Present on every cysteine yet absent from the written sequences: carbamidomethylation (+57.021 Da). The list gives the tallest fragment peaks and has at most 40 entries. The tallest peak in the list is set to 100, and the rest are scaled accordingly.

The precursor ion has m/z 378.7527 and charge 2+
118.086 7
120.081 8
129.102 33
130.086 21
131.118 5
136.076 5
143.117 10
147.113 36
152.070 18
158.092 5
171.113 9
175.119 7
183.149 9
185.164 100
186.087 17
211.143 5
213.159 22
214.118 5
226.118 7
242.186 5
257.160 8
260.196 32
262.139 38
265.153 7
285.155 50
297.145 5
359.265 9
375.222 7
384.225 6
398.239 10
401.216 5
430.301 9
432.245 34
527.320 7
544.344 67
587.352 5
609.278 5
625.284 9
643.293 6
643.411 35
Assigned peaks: 129.102 -> y1-H2O | 130.086 -> y1-NH3 | 143.117 -> internal AV-CO | 147.113 -> y1 | 158.092 -> internal NA-CO | 171.113 -> internal AV | 185.164 -> a2 | 186.087 -> internal NA | 213.159 -> b2 | 214.118 -> internal VN | 242.186 -> y2-H2O | 260.196 -> y2 | 285.155 -> internal VNA | 359.265 -> y3 | 384.225 -> internal VNAV | 398.239 -> b4 | 430.301 -> y4 | 527.320 -> y5-NH3 | 544.344 -> y5 | 643.411 -> y6
Best candidate: LVNAVLK
P(correct): 98%
Molecular formula: C35H65N9O9; Theoretical neutral mass: 755.4905 Da; Explained intensity: 71%; Measured neutral mass: 755.491 Da

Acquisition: organism=Marchantia polymorpha. Experimental condition: run type: fraction series; material: thallus with rhizoids; pooled conditions: Tak-1, Tak-2, Mpfer-1, Mpmri-1; extract: strong cation exchange fractionation; fraction: SCX fraction 7. Proteins were proteolysed with trypsin. Spectra were recorded on Q Exactive Plus using HCD fragmentation.